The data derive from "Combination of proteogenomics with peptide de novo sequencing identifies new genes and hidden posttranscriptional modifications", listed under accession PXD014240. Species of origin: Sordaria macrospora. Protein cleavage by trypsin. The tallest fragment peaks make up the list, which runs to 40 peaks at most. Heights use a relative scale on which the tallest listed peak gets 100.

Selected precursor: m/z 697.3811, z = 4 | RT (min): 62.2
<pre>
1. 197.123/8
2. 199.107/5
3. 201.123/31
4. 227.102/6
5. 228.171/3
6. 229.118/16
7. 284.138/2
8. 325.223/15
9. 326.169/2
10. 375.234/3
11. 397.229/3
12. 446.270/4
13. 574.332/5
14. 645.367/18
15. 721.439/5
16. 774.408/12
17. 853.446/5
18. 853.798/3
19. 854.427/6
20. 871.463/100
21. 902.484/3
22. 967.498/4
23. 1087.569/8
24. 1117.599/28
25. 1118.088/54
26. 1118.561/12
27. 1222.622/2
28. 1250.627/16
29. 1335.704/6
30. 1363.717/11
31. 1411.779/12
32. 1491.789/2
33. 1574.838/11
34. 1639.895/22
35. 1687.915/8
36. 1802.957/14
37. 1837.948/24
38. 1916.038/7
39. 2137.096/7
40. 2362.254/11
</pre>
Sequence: VEPVKPWLPRPPNEYIPEAQASLR (secure)
Modified residues: none; Theoretical neutral mass: 2785.4915 Da; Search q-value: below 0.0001; Protein match: Amine oxidase (SMACR_08598, A0A8S8ZVK4); Position in protein: 250-273; Organism: Sordaria macrospora
Fragment annotation: y3 +SLR (375.234); y4 +A (446.270); y5 +Q (574.332); y6 +A (645.367); y7 +E (774.408); y8 +P (871.463); y16 (1837.948); y18 +WL (2137.096); y19(2+) +P (1117.599); y20 +K (2362.254); b2 +VE (229.118); b3 +P (326.169); b14 (1639.895); b15 +Y (1802.957); b16 +I (1916.038); y8-18 (853.446); y8-17 (854.427); y17-17(2+) (967.498); y23-17(2+) (1335.704); a2 (201.123); int(EP-28) (199.107); int(EP) (227.102); int(VK) (228.171); int(PW) (284.138); int(PVK) (325.223); int(PVKPWL) (721.439)